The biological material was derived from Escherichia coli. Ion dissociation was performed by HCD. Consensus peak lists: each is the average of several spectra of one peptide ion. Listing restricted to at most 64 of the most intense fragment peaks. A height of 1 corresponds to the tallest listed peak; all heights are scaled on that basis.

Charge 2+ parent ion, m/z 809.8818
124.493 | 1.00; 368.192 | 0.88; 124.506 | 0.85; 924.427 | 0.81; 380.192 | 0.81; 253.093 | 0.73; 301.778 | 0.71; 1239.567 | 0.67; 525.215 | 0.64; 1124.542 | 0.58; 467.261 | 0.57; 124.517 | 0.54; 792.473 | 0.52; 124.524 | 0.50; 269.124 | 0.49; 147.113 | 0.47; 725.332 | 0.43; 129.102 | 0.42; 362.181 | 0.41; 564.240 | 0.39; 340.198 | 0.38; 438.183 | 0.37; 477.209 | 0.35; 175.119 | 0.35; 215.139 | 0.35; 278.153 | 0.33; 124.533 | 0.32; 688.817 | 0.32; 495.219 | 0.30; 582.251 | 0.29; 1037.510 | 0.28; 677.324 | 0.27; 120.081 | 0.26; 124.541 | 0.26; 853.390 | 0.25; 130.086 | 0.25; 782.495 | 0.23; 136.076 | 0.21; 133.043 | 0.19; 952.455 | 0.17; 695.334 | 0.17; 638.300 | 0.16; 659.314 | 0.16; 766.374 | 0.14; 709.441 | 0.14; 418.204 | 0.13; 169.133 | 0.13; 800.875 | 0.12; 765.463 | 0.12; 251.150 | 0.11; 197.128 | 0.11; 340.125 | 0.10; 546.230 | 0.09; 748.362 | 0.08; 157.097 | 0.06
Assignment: ELHDSIAQSLSC[Carbamidomethyl]MK (high)
Formula: C66H111N19O24S2
Bonds covered: 12 of 13
Source protein: Nitrate/nitrite sensor protein NarX (narX, P0AFA2)
Residues: 397-410
Protein's organism: Escherichia coli
Residues the ladder does not order: E1-L2
Ions assigned: 129.102: y1-H2O, 130.086: y1-NH3, 133.043: C(cam) immonium, 147.113: y1, 215.139: a2, 251.150: internal LH, 253.093: internal HD, 278.153: y2, 340.125: internal HDS, 362.181: b3-H2O, 380.192: b3, 438.183: y3, 477.209: b4-H2O, 495.219: b4, 525.215: y4, 564.240: b5-H2O, 582.251: b5, 638.300: y5, 677.324: b6-H2O, 688.817: y12++, 695.334: b6, 725.332: y6, 748.362: b7-H2O, 766.374: b7, 800.875: precursor-H2O++, 853.390: y7, 924.427: y8, 1037.510: y9, 1124.542: y10, 1239.567: y11